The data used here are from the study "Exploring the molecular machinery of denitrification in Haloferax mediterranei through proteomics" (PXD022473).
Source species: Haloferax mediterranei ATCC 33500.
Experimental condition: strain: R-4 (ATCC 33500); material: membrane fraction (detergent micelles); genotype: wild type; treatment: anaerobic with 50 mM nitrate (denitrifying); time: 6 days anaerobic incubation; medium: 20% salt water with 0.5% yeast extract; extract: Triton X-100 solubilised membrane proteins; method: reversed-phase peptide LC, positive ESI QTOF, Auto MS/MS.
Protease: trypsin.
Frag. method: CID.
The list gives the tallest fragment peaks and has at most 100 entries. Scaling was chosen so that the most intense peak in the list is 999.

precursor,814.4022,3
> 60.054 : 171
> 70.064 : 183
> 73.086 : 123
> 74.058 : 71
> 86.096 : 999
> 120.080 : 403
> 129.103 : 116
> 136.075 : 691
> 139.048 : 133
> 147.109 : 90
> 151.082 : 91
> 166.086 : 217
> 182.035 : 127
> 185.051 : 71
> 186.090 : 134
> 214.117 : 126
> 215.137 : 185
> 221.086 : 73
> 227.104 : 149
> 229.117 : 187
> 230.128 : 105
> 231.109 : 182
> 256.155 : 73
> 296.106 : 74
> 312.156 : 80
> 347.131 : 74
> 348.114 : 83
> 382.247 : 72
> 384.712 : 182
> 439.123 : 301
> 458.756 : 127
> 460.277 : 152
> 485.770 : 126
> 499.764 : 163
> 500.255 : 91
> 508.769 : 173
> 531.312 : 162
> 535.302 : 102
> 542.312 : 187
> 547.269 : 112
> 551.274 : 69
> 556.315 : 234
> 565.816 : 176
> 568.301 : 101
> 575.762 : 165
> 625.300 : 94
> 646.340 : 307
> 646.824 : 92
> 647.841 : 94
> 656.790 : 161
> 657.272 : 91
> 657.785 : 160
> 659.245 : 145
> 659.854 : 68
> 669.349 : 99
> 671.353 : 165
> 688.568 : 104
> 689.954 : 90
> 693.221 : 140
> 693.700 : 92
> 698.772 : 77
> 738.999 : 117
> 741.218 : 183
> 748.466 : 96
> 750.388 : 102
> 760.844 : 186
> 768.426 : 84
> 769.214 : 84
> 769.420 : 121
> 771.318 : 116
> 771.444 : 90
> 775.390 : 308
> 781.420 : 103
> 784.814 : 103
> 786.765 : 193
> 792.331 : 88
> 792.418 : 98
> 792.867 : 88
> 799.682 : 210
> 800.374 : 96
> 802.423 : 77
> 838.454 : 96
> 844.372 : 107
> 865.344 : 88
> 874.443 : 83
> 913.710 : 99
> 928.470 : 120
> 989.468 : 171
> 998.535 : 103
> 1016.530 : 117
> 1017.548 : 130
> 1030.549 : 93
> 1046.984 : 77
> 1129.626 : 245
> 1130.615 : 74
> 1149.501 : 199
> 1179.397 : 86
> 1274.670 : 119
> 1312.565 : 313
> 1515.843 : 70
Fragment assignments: 74.058 [y1(2+)], 460.277 [y4], 531.312 [y5], 646.340 [y6], 775.390 [y7], 874.443 [y8], 989.468 [y9], 1149.501 [y10], 1312.565 [y11], 656.790 [y11(2+)], 382.247 [b3], 568.301 [b5], 669.349 [b6], 768.426 [b7], 384.712 [b7(2+)], 1016.530 [b9], 508.769 [b9(2+)], 1129.626 [b10], 129.103 [y1-H2O], 551.274 [b5-NH3], 998.535 [b9-H2O], 499.764 [b9-H2O(2+)], 500.255 [b9-NH3(2+)], 556.315 [b10-H2O(2+)], 1274.670 [b11-H2O], 1046.984 [b18-H2O(2+)], 215.137 [internal TI], 229.117 [internal VE], 439.123 [internal YC[Carbamidomethyl]D], 70.064 [immonium P], 86.096 [immonium L/I], 120.080 [immonium F], 136.075 [immonium Y]
Best hit: IPK[Carbamyl]GETVFTIYC[Carbamidomethyl]DVEDAEIAK
Confidence: 45%
Next best: [Carbamyl]-IPKGETVFTIYC[Carbamidomethyl]DVEDAEIAK - 40%
Protein match: Large ribosomal subunit protein uL16 (rplP, I3R1S5)
Residues: 129-149
Organism: Haloferax mediterranei
Neutral mass: 2440.185 Da